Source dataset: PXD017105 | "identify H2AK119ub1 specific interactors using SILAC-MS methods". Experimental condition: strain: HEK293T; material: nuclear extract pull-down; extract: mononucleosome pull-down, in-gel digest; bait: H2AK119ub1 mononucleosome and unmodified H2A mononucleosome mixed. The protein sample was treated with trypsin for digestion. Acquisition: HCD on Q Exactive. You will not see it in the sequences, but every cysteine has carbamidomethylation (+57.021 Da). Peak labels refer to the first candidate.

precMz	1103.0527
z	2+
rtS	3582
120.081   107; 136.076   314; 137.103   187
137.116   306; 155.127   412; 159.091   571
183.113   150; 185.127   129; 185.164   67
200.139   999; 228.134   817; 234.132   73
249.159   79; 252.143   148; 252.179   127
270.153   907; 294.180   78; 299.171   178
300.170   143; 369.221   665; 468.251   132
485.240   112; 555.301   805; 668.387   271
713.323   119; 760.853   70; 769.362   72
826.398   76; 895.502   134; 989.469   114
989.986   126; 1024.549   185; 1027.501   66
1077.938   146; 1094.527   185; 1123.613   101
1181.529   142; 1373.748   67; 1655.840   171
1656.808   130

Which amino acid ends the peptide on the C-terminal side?
Lysine (K).

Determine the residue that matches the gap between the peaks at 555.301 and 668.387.
Taking the difference yields 113.086, in agreement with leucine or isoleucine (L/I), residue mass 113.084.

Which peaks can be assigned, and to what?
y1 +K[Label:13C(6)15N(2)] (155.13); y2 +D (270.15); y3 +V (369.22); y4 +W (555.30); y5 +L (668.39); y7 +NL (895.50); y8 +E (1024.55); y9 +V (1123.61); b2 +NL (228.13); b3 +A (299.17); b14^2 (769.36); y1-H2O (137.12); y2-H2O (252.14); b14-NH3^2 (760.85); a2 (200.14); precursor-NH3^2 (1094.53); int. LA (185.13); int. LW (300.17); immonium W (159.09)

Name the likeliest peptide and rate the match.
1) NLADDSSENK[Label:13C(6)15N(2)]VENLLWVDK[Label:13C(6)15N(2)] 99%

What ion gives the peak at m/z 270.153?
It is y2 at m/z 270.153: the last 2 residues (DK), charge 1+.